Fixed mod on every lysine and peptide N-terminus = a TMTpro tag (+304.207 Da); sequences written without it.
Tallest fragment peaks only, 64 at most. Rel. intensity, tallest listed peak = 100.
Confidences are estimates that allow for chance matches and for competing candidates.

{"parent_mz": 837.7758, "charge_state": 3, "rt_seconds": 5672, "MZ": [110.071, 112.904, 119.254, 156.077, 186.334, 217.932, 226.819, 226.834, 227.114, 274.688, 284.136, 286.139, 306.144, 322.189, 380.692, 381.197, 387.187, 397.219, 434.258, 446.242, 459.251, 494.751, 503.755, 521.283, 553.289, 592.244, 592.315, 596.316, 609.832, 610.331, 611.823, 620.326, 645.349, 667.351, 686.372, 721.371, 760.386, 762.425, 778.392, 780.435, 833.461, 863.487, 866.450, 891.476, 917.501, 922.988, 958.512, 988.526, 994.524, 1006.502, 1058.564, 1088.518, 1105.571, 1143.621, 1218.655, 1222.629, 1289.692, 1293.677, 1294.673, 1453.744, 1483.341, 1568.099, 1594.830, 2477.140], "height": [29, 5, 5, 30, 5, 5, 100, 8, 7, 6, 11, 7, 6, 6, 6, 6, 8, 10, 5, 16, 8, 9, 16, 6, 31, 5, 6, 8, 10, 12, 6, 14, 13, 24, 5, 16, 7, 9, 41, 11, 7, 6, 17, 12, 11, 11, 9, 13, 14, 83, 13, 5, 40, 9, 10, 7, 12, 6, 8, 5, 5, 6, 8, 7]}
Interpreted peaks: 1006.502: b7, 778.392: b5, 1105.571: b8, 156.077: y1, 110.071: immonium H, 667.351: y7, 866.450: b14 2+, 721.371: b4, 620.326: b3, 988.526: y10, 891.476: b6, 1289.692: b10, 780.435: y8, 922.988: b15 2+, 917.501: y9, 284.136: y3, 1218.655: b9, 397.219: y4, 958.512: b16 2+, 387.187: internal TGID, 1594.830: b13, 1294.673: y13 13C, 459.251: y9 2+, 596.316: y6, 1222.629: y12, 286.139: internal GID, 227.114: y2, 760.386: b5-H2O, 1293.677: y13, 322.189: internal AHI, 611.823: y12 2+, 306.144: internal AYA, 434.258: b1
Matches:
- EGETGIDVIAYAAHIAAQLGAH: near certain
PTMs: only the fixed ones; Monoisotopic mass: 2510.3090 Da; Mass error: -1.4 ppm; Share of listed intensity explained: 58%; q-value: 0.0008; Protein: fructose-bisphosphate aldolase (fba, Q6MKP8); Protein's organism: Bdellovibrio bacteriovorus; Observed mass: 2510.306 Da; Specificity: one end was not made by the enzyme

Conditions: Digestion enzyme: trypsin. Note that the instrument was Orbitrap Fusion Lumos.